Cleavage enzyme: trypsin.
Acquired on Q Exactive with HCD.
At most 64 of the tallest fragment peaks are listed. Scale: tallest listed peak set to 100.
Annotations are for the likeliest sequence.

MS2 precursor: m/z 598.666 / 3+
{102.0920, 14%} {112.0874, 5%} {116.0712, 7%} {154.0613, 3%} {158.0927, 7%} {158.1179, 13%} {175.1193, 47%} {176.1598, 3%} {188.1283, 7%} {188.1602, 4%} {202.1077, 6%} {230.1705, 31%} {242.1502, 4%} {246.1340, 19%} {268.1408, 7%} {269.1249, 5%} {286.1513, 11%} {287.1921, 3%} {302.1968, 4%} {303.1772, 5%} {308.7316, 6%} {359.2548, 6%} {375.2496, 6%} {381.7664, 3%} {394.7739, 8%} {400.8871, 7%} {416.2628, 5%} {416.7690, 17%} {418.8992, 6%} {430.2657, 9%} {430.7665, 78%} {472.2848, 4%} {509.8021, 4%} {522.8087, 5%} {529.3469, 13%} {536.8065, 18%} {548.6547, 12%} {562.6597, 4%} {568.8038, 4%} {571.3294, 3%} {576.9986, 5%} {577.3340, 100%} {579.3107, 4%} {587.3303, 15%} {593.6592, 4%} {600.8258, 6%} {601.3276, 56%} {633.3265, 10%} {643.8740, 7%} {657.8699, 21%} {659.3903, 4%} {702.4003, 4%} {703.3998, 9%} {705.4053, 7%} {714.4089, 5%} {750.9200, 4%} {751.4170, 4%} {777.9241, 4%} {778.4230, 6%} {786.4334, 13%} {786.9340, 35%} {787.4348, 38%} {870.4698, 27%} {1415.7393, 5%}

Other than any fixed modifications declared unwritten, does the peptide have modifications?
Yes. Mods: a TMT 6/10/11-plex tag on the N-terminus, a TMT 6/10/11-plex tag on K2 and oxidation on M5.

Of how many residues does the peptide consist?
Residue count: 11.

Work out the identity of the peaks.
112.0874 (immonium R-NH3), 158.0927 (y1-NH3), 175.1193 (y1), 230.1705 (cleaved tag), 286.1513 (y2-NH3), 287.1921 (b1), 303.1772 (y2), 416.2628 (y3), 430.7665 (b4(2+)), 529.3469 (y4), 568.8038 (b6(2+)), 577.3340 (parent-CH4SO(3+)), 633.3265 (b7(2+)), 787.4348 (y6), 870.4698 (y7-CH4SO)

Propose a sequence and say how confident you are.
(tmt)-GK(tmt)TDM(ox)EEIIQR
Confidence: 0.99

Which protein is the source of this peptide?
Polyadenylate-binding protein-interacting protein 1 (Paip1, Q8VE62), residues 259 to 269.

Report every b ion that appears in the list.
b1, b4, b6 and b7.